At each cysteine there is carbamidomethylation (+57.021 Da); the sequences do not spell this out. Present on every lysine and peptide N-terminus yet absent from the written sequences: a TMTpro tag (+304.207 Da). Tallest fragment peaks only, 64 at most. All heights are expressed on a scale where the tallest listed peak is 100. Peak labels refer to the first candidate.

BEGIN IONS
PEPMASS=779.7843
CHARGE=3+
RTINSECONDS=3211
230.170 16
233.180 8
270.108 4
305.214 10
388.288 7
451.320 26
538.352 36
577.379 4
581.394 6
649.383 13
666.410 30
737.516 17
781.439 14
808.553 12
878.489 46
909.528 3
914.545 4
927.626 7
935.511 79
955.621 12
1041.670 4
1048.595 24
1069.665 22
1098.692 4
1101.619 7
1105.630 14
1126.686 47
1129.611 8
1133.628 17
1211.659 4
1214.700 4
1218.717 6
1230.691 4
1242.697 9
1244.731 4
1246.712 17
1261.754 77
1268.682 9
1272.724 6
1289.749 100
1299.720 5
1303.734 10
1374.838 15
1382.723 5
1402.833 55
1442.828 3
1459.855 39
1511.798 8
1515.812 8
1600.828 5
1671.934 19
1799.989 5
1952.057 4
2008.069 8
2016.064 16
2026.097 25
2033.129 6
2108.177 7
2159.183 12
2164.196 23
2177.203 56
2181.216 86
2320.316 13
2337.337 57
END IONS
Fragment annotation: 270.108 is int GPD | 305.214 is cleaved tag | 451.320 is y1 | 538.352 is y2 | 649.383 is y3-NH3 | 666.410 is y3 | 737.516 is b1 | 781.439 is y4 | 808.553 is b2 | 878.489 is y5 | 927.626 is a3 | 935.511 is y6 | 955.621 is b3 | 1041.670 is a4 | 1048.595 is y7 | 1069.665 is b4 | 1098.692 is a5 | 1126.686 is b5 | 1211.659 is y8 | 1261.754 is a6 | 1268.682 is y9 | 1272.724 is b6-NH3 | 1289.749 is b6 | 1374.838 is a7 | 1382.723 is y10 | 1402.833 is b7 | 1442.828 is b8-NH3 | 1459.855 is b8 | 1600.828 is y12 | 1671.934 is b10 | 1799.989 is b11 | 2337.337 is prec
Peptide candidates: {"KAFNGYLGPDQSK": "99%"}
PTMs: only the fixed ones; Elemental formula: C88[13C]21H172N20[15N]6O29; Calculated monoisotopic mass: 2336.3310 Da; Error: +0.0 ppm; Share of listed intensity explained: 65%; Cleavages seen: 12 of 12; Source protein: S-formylglutathione hydrolase (Esd, B0BNE5); Location: 186-198; Protein's organism: Rattus norvegicus; Neutral mass: 2336.331 Da; Order taken from the database: none

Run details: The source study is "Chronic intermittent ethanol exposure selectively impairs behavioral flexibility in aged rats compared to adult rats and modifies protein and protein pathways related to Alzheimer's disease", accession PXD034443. Origin (species): Rattus norvegicus. Conditions of this sample: material: hippocampus; time: young adult (8 weeks old at start); tmt mix: ethanol gavage and water gavage rats; fraction: 16. Proteins were cut into peptides with trypsin. Instrument used: Q Exactive HF.